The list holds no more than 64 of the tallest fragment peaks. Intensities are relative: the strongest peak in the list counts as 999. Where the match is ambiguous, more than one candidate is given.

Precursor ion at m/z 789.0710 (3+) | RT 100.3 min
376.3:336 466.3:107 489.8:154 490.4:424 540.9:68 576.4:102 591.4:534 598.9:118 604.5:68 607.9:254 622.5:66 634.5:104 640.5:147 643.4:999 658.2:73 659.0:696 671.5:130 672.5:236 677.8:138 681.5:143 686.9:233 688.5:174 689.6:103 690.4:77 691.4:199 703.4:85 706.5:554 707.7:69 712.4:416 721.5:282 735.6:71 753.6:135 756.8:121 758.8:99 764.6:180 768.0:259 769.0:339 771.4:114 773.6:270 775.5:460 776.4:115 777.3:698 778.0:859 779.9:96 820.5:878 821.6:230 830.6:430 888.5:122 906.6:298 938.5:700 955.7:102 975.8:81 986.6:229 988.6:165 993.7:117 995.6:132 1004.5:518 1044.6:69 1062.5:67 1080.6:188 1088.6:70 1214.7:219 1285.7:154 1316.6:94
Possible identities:
#1 [TMT6plex]-SDQMEPSPLASSLSDTNK[TMT6plex] | 0.99
Mods: a TMT 6/10/11-plex tag on the N-terminus and a TMT 6/10/11-plex tag on K18
Elemental formula: C93[13C]8H167N23[15N]2O37S
Precursor mass error: +1.1 ppm
Peak annotations:
b10++: 643.4
b5: 820.5
b13-H2O++: 778.0
b16++: 938.5
y4: 706.5
y3: 591.4
b7: 1004.5
y5-H2O: 775.5
b14++: 830.6
y2: 490.4
y1: 376.3
y6: 906.6
b12-H2O++: 721.5
y13++: 773.6
b9++: 607.9
y11-H2O++: 672.5
b11++: 686.9
b5 13C: 821.6
b17-H2O++ or b7-H2O: 986.6
b9: 1214.7
b4: 691.4
y8: 1080.6
y13-H2O++: 764.6
y4-H2O: 688.5
b10: 1285.7
y11++: 681.5
b17++: 995.6
b9-H2O++: 598.9
y7: 993.7
y5-H2O 13C: 776.4
b10-H2O++: 634.5
y4-H2O 13C: 689.6
y9++: 576.4
y4 13C: 707.7
y8++: 540.9
y8-H2O: 1062.5

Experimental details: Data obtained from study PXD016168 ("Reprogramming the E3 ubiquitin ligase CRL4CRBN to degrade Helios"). Organism: Homo sapiens. The sample: run type: fraction series; strain: Jurkat; material: cells; health: T-cell acute lymphoblastic leukemia cell line; time: 4 hours; tmt channels: vehicle (DMSO) x3, ALV1 1 µM, ALV2 1 µM; fraction: 17. Digestion of the proteins employed trypsin. Run on Orbitrap Fusion Lumos, fragmented with CID. Fragment masses are of low resolution, good to about 0.5 m/z.